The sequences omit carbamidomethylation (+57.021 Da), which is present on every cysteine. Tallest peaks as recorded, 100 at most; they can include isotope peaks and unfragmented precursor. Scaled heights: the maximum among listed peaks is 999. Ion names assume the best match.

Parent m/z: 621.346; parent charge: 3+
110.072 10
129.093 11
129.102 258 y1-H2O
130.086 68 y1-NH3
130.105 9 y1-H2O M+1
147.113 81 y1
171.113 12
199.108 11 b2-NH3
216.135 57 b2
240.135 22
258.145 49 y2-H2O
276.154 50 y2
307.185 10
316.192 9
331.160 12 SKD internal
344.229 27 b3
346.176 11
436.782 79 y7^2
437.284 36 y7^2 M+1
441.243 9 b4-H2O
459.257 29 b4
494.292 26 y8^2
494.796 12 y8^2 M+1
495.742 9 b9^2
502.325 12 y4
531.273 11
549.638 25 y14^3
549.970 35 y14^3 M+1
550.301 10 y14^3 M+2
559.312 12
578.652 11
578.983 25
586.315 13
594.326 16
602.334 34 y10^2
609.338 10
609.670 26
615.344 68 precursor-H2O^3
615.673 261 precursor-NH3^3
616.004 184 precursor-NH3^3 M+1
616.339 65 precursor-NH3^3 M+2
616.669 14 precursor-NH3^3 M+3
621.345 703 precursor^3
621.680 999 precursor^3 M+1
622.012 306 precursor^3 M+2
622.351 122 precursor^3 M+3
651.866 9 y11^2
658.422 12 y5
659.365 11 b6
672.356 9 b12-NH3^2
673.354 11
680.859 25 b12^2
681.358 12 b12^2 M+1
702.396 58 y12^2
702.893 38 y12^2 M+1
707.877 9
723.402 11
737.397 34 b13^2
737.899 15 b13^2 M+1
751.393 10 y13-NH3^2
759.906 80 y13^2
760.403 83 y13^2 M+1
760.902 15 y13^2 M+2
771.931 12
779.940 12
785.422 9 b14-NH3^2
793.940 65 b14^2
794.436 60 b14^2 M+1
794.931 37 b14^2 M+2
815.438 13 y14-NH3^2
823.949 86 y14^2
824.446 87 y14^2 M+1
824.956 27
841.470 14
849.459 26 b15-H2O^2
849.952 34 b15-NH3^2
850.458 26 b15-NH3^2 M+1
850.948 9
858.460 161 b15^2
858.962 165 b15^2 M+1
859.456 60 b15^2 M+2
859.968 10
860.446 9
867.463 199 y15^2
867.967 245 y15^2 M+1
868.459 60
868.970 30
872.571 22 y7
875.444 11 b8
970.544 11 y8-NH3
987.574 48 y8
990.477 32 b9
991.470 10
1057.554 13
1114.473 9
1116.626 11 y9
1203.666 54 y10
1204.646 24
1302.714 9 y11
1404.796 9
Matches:
1) KSKDTVSEDTIRLIEK (confidence 0.99)
Modifications: none; Molecular formula: C79H140N22O29; Matched intensity: 92%; Source protein: Ribosome-recycling factor, mitochondrial (MRRF, Q96E11); Species: Homo sapiens; Neutral mass: 1861.016 Da

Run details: organism=Homo sapiens. The sample was digested using trypsin. Fragmentation = HCD.